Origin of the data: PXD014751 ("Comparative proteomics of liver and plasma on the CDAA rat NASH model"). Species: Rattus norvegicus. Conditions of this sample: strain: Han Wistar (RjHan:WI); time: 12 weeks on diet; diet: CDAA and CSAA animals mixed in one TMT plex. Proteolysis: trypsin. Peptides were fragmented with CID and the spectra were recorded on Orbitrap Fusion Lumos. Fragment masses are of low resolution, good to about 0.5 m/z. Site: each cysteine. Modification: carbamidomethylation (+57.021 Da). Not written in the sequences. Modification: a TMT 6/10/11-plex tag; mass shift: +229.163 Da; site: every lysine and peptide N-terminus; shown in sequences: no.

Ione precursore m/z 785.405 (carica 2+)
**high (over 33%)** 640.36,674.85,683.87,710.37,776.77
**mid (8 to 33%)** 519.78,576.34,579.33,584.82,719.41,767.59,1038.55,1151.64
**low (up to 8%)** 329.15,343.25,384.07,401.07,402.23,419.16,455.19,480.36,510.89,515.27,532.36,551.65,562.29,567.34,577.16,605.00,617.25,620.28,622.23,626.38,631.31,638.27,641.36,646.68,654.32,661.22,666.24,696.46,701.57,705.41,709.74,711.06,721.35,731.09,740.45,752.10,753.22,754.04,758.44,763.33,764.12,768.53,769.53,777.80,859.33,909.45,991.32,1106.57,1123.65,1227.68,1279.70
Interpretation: IHVSDQELQSAN (almost certain, 99%)
Mods: only the fixed ones | Molecular formula: C63[13C]4H109N18[15N]O24 | Theoretical neutral mass: 1568.7997 Da | Backbone bonds with an ion: 9 of 11 | From protein: Ubiquitin-like modifier-activating enzyme 1 (Uba1, Q5U300) | Location: 807-818 | Peptide ends: one end was not made by the enzyme | Residues the ladder does not order: S4-Q6
Fragment annotation: b_1+ (343.25), y_4+ (419.16), b_2+ (480.36), b_7++ (519.78), y_5+ (532.36), b_8++ (576.34), b_3+ (579.33), b_9++ (640.36), b_10-H2O++ (674.85), b_10++ (683.87), b_11-H2O++ (710.37), b_11++ (719.41), b_5-H2O+ (763.33), precursor-H2O++ (776.77), b_6+ (909.45), y_9+ (991.32), b_7+ (1038.55), b_8+ (1151.64), y_11+ (1227.68), b_9+ (1279.70)